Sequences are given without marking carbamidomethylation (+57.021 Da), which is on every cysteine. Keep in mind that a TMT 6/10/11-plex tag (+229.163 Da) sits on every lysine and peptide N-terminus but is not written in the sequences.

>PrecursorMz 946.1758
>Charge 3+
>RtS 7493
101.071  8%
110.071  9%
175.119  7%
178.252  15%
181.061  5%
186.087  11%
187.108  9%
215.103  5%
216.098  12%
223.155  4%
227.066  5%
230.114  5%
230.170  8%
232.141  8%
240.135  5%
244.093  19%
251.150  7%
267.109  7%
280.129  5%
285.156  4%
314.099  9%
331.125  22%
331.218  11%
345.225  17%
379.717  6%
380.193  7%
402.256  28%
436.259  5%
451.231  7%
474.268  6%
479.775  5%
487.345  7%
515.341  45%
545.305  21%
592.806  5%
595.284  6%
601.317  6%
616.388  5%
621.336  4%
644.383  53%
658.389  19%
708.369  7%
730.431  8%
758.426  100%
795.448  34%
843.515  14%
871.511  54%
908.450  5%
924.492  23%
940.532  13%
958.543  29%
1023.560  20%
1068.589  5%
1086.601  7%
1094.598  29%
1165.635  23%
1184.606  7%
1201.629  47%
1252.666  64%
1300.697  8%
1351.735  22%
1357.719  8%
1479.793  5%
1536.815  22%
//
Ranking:
#1 TAIENLSQDVGQVSAAVEHLAEIGR (very high)
PTMs: only the fixed ones
Formula: C118[13C]4H203N34[15N]O42
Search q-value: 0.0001
From protein: Methyl-accepting chemotaxis sensory transducer (Dhaf_3136, B8G098)
Location: 594-618
Protein's organism: Desulfitobacterium hafniense
Order not fixed by the main ion series: none
Peak labels: 101.07 [immonium Q], 110.07 [immonium H], 175.12 [y1+], 186.09 [internal-GQ], 187.11 [internal-VS], 215.10 [internal-DV], 216.10 [internal-SQ], 223.16 [internal-HL-CO], 230.11 [internal-SAA], 230.17 [tag ion], 232.14 [y2+], 244.09 [internal-EN], 251.15 [internal-HL], 267.11 [internal-EH], 285.16 [internal-VGQ], 331.13 [internal-SQD], 331.22 [b1+], 345.23 [y3+], 380.19 [internal-EHL], 402.26 [b2+], 451.23 [internal-EHLA], 474.27 [y4+], 487.35 [a3+], 515.34 [b3+], 545.31 [y5+], 616.39 [a4+], 644.38 [b4+], 658.39 [y6+], 730.43 [a5+], 758.43 [b5+], 795.45 [y7+], 843.52 [a6+], 871.51 [b6+], 924.49 [y8+], 940.53 [b7-H2O+], 958.54 [b7+], 1023.56 [y9+], 1068.59 [b8-H2O+], 1086.60 [b8+], 1094.60 [y10+], 1165.64 [y11+], 1184.61 [b9-NH3+], 1201.63 [b9+], 1252.67 [y12+], 1300.70 [b10+], 1351.74 [y13+], 1357.72 [b11+], 1479.79 [y14+], 1536.82 [y15+]

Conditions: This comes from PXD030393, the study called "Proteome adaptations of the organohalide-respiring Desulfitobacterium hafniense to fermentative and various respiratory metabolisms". The sample was sourced from Desulfitobacterium hafniense DCB-2. The sample: strain: DCB-2; material: cells; extract: OFF-Gel peptide fraction; fraction: 01. Digested with trypsin. Run on Orbitrap Fusion Lumos, fragmented with HCD.